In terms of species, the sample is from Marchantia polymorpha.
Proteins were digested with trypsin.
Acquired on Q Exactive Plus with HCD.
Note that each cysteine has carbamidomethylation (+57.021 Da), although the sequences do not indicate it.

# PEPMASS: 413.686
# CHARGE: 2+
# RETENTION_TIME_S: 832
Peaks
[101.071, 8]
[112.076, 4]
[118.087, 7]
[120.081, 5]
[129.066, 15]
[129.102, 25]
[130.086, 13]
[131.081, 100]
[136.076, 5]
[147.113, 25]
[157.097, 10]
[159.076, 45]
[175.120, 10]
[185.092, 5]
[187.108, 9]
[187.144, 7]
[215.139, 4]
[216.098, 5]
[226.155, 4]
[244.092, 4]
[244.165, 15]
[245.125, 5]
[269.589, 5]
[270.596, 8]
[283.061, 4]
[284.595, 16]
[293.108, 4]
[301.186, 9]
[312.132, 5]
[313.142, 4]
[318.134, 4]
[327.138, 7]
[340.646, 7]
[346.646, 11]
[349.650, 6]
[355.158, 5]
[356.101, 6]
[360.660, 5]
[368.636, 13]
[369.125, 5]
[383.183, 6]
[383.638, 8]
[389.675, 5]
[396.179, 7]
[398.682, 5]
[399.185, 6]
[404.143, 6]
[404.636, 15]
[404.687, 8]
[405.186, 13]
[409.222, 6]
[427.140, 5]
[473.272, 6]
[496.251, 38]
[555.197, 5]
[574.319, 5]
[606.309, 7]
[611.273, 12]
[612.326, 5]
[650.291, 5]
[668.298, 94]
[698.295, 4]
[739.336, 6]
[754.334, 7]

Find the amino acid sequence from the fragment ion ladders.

The 2+ precursor at m/z 413.686 corresponds to a neutral mass of 825.357 Da.

y ladder as read from the C-terminus, with water plus a proton (19.018) as the base:
y1 175.120: +156.102 = R
y3 409.222: +234.102 = a gap that fits A + Y, or F + S, or H + P (order open)
y4 496.251: +87.029 = S
y5 611.273: +115.022 = D
y6 668.298: +57.025 = G
y7 739.336: +71.038 = A
End of the y ladder to MH+: 87.03 = S

Take a proton (1.007) as the start and read the b series from the N-terminus:
b2 159.076: +158.069 = a gap that fits A + S, or G + T (order open)
b3 216.098: +57.022 = G

Combined: SAGDS<gap 234.102>R. These steps give only the mass of each gap.

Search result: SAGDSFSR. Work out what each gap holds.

FS weighs 234.100, for the gap of 234.102.
The peptide's calculated mass is 825.362 Da.

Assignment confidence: high, 90%
Ion assignments: 175.120 is y1 +R; 409.222 is y3 +FS; 496.251 is y4 +S; 611.273 is y5 +D; 668.298 is y6 +G; 739.336 is y7 +A; 159.076 is b2 +SA; 216.098 is b3 +G; 245.125 is y2-17; 650.291 is y6-18; 131.081 is a2; 404.687 is p-18(2+); 101.071 is int(AG-28); 129.066 is int(AG); 244.092 is int(AGD); 120.081 is immonium F